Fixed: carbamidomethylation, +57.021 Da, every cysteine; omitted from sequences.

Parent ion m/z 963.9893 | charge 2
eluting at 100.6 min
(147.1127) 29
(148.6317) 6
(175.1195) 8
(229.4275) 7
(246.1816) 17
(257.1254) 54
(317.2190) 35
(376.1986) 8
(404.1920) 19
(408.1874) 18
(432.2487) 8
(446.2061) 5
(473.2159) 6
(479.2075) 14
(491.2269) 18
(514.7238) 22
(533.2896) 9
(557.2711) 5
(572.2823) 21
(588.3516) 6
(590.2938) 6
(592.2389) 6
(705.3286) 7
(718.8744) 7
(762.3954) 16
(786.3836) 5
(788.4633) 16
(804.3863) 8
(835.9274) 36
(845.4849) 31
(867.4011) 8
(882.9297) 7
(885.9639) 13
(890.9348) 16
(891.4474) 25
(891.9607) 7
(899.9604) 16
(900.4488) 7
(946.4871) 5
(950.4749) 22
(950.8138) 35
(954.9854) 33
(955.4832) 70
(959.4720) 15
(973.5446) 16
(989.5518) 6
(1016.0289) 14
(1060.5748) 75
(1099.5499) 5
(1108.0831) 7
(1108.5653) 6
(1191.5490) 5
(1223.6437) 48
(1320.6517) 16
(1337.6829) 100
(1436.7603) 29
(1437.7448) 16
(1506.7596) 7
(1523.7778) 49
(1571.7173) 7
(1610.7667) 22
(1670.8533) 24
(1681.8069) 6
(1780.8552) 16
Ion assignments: y1 +K at 147.1127, y2 +V at 246.1816, y3 +A at 317.2190, y4 +D at 432.2487, y5 +R at 588.3516, y7 +SL at 788.4633, y8 +G at 845.4849, y9 +Q at 973.5446, y10 +S at 1060.5748, y11 +Y at 1223.6437, y12 +N at 1337.6829, y13 +V at 1436.7603, y13(2+) at 718.8744, y14 +S at 1523.7778, y14(2+) at 762.3954, y15 +F at 1670.8533, y15(2+) at 835.9274, y16(2+) +Q at 899.9604, b3 +GAQ at 257.1254, b4 +F at 404.1920, b5 +S at 491.2269, b6 +V at 590.2938, b8 +NY at 867.4011, b15 at 1610.7667, b16 +A at 1681.8069, b17 +V at 1780.8552, b17(2+) at 890.9348, y12-17 at 1320.6517, y14-17 at 1506.7596, y16-17(2+) at 891.4474, b5-18 at 473.2159, b6-18 at 572.2823, a4 at 376.1986, precursor-18(2+) at 954.9854, precursor-17(2+) at 955.4832
Peptide call: GAQFSVNYSQGSLRDAVK, secure, 99%
Modified residues: none
Formula: C83H131N25O28
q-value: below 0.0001
Observed mass: 1925.964 Da
Residues whose order the peaks leave open: G1-A2, S12-L13

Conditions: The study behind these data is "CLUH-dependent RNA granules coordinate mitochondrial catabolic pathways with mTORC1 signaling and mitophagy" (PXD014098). The sample was sourced from Mus musculus. Sample details: material: primary hepatocytes; genotype: liver-specific Cluh knockout. Protease: trypsin. Setup: Q Exactive, HCD.